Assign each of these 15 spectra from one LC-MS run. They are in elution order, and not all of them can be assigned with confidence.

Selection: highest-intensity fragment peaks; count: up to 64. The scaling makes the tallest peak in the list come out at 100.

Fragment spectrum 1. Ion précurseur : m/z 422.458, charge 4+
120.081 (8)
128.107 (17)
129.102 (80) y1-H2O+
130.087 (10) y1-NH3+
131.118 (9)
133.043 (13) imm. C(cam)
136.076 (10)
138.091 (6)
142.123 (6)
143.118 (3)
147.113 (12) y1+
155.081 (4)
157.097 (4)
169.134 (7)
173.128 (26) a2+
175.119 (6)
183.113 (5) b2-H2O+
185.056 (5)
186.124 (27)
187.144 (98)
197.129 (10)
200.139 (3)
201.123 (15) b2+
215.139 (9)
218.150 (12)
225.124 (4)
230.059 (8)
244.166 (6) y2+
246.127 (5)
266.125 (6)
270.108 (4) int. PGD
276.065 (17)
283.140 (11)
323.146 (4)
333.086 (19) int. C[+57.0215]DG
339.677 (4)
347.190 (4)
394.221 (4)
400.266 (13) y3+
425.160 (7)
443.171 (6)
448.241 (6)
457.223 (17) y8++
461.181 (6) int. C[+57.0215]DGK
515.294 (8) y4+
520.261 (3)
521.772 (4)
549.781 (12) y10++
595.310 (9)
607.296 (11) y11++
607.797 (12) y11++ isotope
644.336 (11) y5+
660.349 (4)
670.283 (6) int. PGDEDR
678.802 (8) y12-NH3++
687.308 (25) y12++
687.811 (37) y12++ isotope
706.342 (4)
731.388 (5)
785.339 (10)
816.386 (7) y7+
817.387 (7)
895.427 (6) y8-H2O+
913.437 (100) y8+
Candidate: VTIC[+57.0215]DGKPGDEDRPK - 99%
Mods: carbamidomethylation on C4 | Calculated monoisotopic mass: 1685.8043 Da | Protein match: Ubiquitin protein ligase E3 component n-recognin 4 (UBR4, A0A671TLH6) | Protein's organism: Sparus aurata

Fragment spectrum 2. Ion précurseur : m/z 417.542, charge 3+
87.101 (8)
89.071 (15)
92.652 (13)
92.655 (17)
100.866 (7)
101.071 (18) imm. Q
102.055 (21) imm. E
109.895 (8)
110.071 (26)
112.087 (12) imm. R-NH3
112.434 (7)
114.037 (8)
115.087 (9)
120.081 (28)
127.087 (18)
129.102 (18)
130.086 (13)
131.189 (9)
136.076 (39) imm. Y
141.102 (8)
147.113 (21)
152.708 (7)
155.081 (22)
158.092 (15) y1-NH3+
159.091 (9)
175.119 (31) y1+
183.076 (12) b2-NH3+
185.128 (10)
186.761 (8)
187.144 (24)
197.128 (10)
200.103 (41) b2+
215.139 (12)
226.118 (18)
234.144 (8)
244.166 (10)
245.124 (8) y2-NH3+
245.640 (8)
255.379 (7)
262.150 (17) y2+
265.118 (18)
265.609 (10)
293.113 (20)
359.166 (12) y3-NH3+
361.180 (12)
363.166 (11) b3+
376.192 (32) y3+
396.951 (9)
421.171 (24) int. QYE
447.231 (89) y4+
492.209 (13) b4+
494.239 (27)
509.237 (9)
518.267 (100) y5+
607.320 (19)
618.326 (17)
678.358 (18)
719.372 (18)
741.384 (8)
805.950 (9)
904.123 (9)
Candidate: AQYEQIAANSR - 99%
Mods: none | Calculated monoisotopic mass: 1249.6051 Da | Protein match: Keratin 5 (LOC115584555, A0A671UA90) | Protein's organism: Sparus aurata

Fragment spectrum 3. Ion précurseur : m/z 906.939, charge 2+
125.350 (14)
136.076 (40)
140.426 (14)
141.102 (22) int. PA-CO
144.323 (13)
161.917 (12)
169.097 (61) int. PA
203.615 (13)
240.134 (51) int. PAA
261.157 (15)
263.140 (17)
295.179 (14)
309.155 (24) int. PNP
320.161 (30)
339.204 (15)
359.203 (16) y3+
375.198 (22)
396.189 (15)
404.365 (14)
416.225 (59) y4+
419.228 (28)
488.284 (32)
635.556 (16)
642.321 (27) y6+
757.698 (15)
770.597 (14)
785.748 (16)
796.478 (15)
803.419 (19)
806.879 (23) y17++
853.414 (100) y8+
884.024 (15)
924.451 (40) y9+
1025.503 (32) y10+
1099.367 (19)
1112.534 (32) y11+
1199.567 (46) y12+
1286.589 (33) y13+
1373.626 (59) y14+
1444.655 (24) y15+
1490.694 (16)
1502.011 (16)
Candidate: SLPAASSSSTAPNPEGPSR - 99%
Mods: none | Calculated monoisotopic mass: 1811.8650 Da | Protein match: Uncharacterized LOC115592155 (LOC115592155, A0A671VDG3) | Protein's organism: Sparus aurata

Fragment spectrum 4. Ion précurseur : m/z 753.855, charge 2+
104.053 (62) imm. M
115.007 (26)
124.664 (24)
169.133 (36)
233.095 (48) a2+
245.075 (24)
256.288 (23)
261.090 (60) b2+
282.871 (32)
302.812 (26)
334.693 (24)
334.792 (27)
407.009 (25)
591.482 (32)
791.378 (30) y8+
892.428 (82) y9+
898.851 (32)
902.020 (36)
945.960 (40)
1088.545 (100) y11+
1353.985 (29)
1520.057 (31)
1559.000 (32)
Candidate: MEGTPVTVC[+57.0215]GTGAAR - 90%
Mods: carbamidomethylation on C9 | Calculated monoisotopic mass: 1505.6966 Da | Protein match: GDP-L-fucose synthase (GFUS, A0A671UV42) | Protein's organism: Sparus aurata

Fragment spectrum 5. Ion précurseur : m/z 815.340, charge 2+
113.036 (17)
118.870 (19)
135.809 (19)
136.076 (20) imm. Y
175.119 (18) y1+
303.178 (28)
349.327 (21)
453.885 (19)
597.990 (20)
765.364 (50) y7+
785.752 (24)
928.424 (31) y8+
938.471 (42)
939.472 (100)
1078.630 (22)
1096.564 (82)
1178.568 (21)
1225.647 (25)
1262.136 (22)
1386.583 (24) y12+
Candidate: QDVDDEYGNASFNR - 90%
Mods: none | Calculated monoisotopic mass: 1628.6703 Da | Protein match: SWI/SNF related BAF chromatin remodeling complex subunit ATPase 4a (SMARCA4, A0A671YKX8) | Protein's organism: Sparus aurata

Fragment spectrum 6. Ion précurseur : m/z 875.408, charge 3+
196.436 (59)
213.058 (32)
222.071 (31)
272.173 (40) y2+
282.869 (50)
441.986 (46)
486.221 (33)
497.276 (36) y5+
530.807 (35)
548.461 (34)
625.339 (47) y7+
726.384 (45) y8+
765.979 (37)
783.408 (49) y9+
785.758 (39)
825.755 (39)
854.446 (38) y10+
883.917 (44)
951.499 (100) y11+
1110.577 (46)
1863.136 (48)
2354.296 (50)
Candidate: GFTGM[+15.9949]QGPPGPAGASGETGPAGTAGPAGPR - 60%; alternatively anything else - 40%

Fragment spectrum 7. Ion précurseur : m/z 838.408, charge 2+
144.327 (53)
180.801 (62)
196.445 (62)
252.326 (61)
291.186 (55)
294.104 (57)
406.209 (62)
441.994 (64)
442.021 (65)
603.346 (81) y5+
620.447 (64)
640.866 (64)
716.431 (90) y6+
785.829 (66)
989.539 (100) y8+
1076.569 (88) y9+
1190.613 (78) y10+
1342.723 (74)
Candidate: VPEC[+57.0215]NSSWLDTVIR - 90%
Mods: carbamidomethylation on C4 | Calculated monoisotopic mass: 1674.8036 Da | Protein match: Acetyltransferase component of pyruvate dehydrogenase complex (DLAT, A0A671VAA6) | Protein's organism: Sparus aurata

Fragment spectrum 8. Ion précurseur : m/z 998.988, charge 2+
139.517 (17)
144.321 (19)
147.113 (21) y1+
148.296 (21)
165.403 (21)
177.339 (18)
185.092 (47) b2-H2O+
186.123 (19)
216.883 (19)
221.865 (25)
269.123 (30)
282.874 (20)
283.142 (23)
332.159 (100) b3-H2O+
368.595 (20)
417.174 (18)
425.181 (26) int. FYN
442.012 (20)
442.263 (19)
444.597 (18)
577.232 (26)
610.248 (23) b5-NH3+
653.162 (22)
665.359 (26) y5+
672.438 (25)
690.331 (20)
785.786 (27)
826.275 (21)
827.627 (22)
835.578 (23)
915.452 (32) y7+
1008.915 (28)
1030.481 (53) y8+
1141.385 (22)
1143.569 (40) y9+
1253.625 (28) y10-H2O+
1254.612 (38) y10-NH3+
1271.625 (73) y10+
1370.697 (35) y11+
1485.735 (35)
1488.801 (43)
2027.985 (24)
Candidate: TTFYNVQIDSYNQYIK - 90%
Mods: none | Calculated monoisotopic mass: 1995.9578 Da | Protein match: IQ motif containing GTPase activating protein 1 (IQGAP1, A0A671W2W0) | Protein's organism: Sparus aurata

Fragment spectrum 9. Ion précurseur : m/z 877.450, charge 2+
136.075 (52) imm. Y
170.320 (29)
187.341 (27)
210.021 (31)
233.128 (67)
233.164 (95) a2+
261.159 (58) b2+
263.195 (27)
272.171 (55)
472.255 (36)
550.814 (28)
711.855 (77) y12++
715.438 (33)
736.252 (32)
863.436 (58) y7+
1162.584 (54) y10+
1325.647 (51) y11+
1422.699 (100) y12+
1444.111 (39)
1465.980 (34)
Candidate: LFAPYGEINTC[+57.0215]SLLR - 90%
Mods: carbamidomethylation on C11 | Calculated monoisotopic mass: 1752.8869 Da | Protein match: RNA-binding protein 14 (LOC115594122, A0A671VI61) | Protein's organism: Sparus aurata

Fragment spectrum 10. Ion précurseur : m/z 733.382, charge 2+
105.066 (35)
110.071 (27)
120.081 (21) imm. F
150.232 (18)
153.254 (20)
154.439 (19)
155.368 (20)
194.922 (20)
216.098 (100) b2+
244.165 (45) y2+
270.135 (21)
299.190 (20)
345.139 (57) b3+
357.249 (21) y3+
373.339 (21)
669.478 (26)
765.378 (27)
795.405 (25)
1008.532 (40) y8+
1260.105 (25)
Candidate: SQEIFFEVELPK - 90%
Mods: none | Calculated monoisotopic mass: 1464.7500 Da | Protein match: Inter-alpha-trypsin inhibitor heavy chain H3 (ITIH3, A0A671VBP1) | Protein's organism: Sparus aurata

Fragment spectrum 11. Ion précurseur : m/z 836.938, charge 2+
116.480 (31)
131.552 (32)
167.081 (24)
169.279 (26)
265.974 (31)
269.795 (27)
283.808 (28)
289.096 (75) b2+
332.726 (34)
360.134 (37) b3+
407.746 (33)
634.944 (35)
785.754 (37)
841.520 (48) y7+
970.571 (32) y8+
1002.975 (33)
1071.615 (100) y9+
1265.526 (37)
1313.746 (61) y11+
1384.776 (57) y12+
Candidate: C[+57.0215]QAELTELAQLIQR - 90%
Mods: carbamidomethylation on C1 | Calculated monoisotopic mass: 1671.8614 Da | Protein match: Oxysterol-binding protein (LOC115575913, A0A671TXE6) | Protein's organism: Sparus aurata

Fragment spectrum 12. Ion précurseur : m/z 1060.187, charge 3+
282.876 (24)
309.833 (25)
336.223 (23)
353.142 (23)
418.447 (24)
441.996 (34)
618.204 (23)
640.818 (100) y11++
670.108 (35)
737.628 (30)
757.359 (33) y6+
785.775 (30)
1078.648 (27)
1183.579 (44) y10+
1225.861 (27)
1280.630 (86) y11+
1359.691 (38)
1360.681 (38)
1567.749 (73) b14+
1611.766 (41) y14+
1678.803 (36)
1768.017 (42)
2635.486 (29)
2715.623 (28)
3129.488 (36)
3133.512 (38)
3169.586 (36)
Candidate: DTDTNTPDRLPVIEPFSPPDLTPEC[+57.0215]PVR - 60%; alternatively anything else - 40%

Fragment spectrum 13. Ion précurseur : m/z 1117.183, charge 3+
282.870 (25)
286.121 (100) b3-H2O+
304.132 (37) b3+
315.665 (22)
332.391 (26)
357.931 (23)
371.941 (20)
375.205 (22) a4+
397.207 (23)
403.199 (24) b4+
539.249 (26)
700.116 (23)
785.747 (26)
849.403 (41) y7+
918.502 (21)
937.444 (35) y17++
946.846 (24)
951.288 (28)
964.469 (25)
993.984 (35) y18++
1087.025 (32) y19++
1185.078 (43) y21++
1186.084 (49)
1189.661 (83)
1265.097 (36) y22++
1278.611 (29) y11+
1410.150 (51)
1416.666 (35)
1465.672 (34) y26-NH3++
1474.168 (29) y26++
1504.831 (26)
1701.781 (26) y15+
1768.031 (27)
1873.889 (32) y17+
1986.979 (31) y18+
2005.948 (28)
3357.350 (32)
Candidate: ATMVESSDC[+57.0215]PVWLTASQAHC[+57.0215]GIVGMVNC[+57.0215]LR - 90%
Mods: carbamidomethylation on C9, carbamidomethylation on C20 and carbamidomethylation on C28 | Calculated monoisotopic mass: 3348.5182 Da | Protein match: Fatty acid synthase (FASN, A0A671VIP6) | Protein's organism: Sparus aurata

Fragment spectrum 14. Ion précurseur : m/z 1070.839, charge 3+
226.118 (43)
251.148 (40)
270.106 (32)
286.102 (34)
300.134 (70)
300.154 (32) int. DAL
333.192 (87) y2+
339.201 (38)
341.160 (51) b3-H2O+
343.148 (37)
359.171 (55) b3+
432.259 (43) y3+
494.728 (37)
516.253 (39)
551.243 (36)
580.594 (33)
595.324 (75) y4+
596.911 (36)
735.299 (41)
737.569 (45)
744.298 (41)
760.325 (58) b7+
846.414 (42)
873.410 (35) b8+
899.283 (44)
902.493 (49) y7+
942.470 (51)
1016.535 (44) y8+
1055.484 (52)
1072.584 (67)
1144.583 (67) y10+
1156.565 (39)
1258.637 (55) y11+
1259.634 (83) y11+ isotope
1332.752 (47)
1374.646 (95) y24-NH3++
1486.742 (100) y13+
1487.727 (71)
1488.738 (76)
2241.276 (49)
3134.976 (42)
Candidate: NPFSQDALQSSEC[+57.0215]FILDNGANGHIYVWK - 90%
Mods: carbamidomethylation on C13 | Calculated monoisotopic mass: 3209.4876 Da | Protein match: Gelsolin (GSN, A0A671U3D8) | Protein's organism: Sparus aurata

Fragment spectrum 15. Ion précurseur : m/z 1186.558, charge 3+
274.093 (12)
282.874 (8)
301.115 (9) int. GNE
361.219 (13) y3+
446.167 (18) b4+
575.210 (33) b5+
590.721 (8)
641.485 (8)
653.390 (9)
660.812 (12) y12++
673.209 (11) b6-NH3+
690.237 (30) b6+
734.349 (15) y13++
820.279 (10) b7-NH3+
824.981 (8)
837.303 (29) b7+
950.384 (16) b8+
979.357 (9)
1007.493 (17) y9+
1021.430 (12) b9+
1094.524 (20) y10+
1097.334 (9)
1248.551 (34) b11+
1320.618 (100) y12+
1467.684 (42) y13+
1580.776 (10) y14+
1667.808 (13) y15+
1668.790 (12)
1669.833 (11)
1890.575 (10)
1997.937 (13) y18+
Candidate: [-17.0265]-QYGNEDFLANLIAQAC[+57.0215]VSIFPESGNFNVDSVR - 90%
Mods: cyclisation to pyroglutamate on the N-terminus and carbamidomethylation on C16 | Calculated monoisotopic mass: 3556.6569 Da | Protein match: T-complex protein 1 subunit theta (CCT8, A0A671WRU4) | Protein's organism: Sparus aurata

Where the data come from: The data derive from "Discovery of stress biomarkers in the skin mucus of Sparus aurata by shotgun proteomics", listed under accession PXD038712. Sample from Sparus aurata. Experimental condition: material: skin mucus; treatment: hypoxia. Cleavage enzyme: trypsin. Instrument = Q Exactive.